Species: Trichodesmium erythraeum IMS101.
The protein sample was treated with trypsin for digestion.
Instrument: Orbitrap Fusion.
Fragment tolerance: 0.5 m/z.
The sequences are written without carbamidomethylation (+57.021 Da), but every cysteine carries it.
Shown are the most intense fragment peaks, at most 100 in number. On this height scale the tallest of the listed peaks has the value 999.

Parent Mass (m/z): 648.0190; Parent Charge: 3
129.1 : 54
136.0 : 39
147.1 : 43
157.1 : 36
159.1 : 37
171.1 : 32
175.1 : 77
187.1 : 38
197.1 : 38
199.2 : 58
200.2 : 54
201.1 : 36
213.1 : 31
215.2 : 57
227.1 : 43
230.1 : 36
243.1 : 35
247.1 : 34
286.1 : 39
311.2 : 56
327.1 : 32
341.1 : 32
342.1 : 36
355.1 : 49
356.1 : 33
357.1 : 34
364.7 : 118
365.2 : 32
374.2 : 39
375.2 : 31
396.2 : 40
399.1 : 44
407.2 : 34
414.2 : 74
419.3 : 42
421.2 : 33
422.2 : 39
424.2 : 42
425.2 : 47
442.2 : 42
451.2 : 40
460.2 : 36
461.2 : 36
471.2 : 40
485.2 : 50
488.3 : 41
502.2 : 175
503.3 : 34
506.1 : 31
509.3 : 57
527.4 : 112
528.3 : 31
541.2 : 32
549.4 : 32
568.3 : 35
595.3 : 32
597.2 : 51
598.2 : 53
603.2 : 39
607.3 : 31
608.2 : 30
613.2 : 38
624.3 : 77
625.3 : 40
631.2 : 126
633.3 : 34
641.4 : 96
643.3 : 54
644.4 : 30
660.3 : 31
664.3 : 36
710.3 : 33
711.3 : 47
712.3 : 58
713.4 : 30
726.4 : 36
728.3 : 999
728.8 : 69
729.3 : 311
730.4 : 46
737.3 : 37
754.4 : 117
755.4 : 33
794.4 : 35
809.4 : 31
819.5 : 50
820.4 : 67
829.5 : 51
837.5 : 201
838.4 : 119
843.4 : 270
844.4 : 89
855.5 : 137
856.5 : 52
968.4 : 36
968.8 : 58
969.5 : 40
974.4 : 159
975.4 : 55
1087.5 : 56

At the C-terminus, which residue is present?
That is arginine (R).

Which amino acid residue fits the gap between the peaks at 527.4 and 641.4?
It works out to 114.0, which fits asparagine (N) (residue mass 114.0).

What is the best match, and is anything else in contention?
  KSVVLNLTIMDPEQAQR | 99%

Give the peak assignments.
157.1: y1-H2O
175.1: y1
364.7: y6 2+
374.2: y3
396.2: b4-H2O
414.2: b4
502.2: y4
503.3: y4 isotope
509.3: b5-H2O
527.4: b5
528.3: b5 isotope
624.3: b6-NH3
625.3: b6-NH3 isotope
631.2: y5
641.4: b6
710.3: y6-H2O
728.3: y6
754.4: b7
755.4: b7 isotope
837.5: b8-H2O
838.4: b8-H2O isotope
843.4: y7
844.4: y7 isotope
855.5: b8
856.5: b8 isotope
974.4: y8
975.4: y8 isotope
1087.5: y9

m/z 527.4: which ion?
m/z 527.4 corresponds to b5, i.e. the first 5 residues (KSVVL), charge 1+.

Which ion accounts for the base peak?
m/z 728.3 represents y6, namely the last 6 residues (PEQAQR), charge 1+.

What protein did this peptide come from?
Cell division protein SepF (sepF, Q10V94), residues 125 to 141.